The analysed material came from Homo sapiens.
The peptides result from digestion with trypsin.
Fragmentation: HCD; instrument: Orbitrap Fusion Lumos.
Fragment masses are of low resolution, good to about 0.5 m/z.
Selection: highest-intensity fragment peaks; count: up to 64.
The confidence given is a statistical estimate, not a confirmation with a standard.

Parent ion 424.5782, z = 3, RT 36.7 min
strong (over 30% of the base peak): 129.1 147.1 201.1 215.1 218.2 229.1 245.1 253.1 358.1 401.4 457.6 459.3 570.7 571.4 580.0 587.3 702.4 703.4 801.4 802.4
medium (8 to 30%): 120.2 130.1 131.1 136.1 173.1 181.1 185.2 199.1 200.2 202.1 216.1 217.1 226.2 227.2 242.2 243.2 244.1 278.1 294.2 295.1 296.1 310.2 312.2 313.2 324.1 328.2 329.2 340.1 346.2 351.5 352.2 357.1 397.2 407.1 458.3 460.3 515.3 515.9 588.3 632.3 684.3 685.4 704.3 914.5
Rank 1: LQ(+0.98)DLVDKLQAK, high
PTMs: deamidation on Q2 | Molecular formula: C56H98N14O19 | Calculated mass: 1270.7133 Da | Mass error: -0.4 ppm | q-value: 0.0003 | Order not fixed by the main ion series: none
Interpreted peaks:
* 147.1 = y1 +K
* 218.2 = y2 +A
* 346.2 = y3 +Q
* 459.3 = y4 +L
* 587.3 = y5 +K
* 294.2 = y5(2+)
* 702.4 = y6 +D
* 352.2 = y6(2+)
* 801.4 = y7 +V
* 401.4 = y7(2+)
* 914.5 = y8 +L
* 457.6 = y8(2+)
* 515.3 = y9(2+) +D
* 580.0 = y10(2+) +Q(+0.98)
* 243.2 = b2 +LQ(+0.98)
* 358.1 = b3 +D
* 407.1 = b7(2+)
* 129.1 = y1-H2O
* 328.2 = y3-H2O
* 340.1 = b3-H2O
* 215.1 = a2
* 588.3 = y5 M+1
* 703.4 = y6 M+1
* 802.4 = y7 M+1